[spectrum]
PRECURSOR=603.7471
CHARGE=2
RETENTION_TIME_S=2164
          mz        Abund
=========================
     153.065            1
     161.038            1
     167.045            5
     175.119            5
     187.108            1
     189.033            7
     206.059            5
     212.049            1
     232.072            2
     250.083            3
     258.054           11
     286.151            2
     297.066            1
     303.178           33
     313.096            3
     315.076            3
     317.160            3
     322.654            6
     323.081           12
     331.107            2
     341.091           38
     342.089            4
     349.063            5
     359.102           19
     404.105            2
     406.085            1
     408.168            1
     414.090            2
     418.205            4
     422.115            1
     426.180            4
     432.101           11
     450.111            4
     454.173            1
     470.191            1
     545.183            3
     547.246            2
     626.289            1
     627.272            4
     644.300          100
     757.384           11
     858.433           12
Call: [Formyl]-C[Carbamidomethyl]C[Carbamidomethyl]TLPEDQR
How sure: 90%
Modifications: formylation on the N-terminus, carbamidomethylation on C1 and carbamidomethylation on C2
Intensity explained: 63%
Cleavages seen: 8 of 8
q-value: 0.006
Protein match: Albumin (Alb, P07724)
Precursor neutral mass: 1205.480 Da
Matched peaks:
- a1, 161.038
- y1, 175.119
- b1, 189.033
- y2-NH3, 286.151
- y2, 303.178
- y5 2+, 322.654
- b2, 349.063
- y3, 418.205
- a3, 422.115
- b3-H2O, 432.101
- b3, 450.111
- int(PEDQ), 470.191
- b4-H2O, 545.183
- y4, 547.246
- y5-H2O, 626.289
- y5-NH3, 627.272
- y5, 644.300
- y6, 757.384
- y7, 858.433

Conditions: The sample was taken from Mus musculus. Sample details: genotype: wild type; material: platelet releasate; treatment: thrombin 0.5 U/ml; time: 5 min; sex: male. Digestion: trypsin. Acquired on Q Exactive HF with HCD.